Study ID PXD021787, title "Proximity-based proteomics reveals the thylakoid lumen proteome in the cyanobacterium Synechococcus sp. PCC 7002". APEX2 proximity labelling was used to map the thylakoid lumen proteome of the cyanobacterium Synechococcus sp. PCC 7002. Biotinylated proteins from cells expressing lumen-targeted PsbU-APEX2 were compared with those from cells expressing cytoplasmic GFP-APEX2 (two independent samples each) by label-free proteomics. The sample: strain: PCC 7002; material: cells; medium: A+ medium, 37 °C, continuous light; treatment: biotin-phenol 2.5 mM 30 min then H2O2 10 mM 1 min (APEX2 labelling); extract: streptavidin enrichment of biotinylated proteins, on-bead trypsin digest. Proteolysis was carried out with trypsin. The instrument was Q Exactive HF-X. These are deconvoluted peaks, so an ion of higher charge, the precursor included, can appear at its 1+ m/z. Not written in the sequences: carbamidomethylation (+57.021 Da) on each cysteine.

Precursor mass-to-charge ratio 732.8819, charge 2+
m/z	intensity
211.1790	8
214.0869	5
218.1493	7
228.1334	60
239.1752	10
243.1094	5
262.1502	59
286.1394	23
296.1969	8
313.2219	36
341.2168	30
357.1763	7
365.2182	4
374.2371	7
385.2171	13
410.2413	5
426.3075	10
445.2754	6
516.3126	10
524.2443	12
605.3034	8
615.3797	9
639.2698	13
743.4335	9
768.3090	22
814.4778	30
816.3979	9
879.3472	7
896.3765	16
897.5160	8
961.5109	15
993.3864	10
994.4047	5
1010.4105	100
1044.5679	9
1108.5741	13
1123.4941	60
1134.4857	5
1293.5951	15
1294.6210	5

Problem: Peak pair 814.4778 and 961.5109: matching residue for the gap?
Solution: The peaks are 147.0331 apart, matching methionine (M) with oxidation with residue mass 147.0354.

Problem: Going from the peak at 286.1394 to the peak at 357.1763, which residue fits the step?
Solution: The match is alanine (A): gap 71.0369, residue mass 71.0371.

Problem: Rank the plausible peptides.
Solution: GIDAFM(+15.99)AQVAAAGVK
Match confidence: 0.99

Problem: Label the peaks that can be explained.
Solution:
286.1394,b3
357.1763,b4
374.2371,y4
445.2754,y5
516.3126,y6
615.3797,y7
743.4335,y8
814.4778,y9
897.5160,y10-CH4SO
961.5109,y10
1108.5741,y11

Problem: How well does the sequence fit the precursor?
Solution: From the calculated m/z, 732.8794, an error of +3.4 ppm follows.